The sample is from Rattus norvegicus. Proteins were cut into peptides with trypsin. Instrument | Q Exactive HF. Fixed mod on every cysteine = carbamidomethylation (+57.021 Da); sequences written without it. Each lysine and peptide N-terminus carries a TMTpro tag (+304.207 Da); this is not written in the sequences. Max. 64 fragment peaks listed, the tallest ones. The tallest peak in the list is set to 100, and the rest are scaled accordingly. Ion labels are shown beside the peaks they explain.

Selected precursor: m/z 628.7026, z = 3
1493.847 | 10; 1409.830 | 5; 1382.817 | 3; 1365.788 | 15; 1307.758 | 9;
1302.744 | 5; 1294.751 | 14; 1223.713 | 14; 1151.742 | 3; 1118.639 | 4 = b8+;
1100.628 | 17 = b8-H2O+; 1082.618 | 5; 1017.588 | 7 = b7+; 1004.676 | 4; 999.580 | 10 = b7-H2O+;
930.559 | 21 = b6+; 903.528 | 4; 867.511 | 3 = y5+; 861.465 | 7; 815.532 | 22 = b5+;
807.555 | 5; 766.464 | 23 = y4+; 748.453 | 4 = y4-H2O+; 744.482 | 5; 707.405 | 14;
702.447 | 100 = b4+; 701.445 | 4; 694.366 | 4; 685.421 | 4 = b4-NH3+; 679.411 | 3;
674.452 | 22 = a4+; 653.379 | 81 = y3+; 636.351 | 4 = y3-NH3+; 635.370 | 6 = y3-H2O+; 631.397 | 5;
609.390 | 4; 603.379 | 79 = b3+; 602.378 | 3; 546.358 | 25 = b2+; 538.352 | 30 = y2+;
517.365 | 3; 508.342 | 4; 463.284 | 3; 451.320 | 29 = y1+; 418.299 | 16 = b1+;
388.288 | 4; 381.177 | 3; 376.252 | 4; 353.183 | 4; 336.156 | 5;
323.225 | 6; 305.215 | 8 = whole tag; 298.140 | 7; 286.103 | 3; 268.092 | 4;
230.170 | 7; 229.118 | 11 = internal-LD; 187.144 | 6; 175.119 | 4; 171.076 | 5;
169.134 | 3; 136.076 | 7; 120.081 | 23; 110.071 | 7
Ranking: {"LQGVLDSTLN(deam)SK": "confident, 99%"}
Mass error: -0.1 ppm | Share of listed intensity explained: 67% | Bond coverage: 11 of 11 | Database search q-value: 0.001 | Neutral mass: 1883.086 Da | Stretches of unproven order: none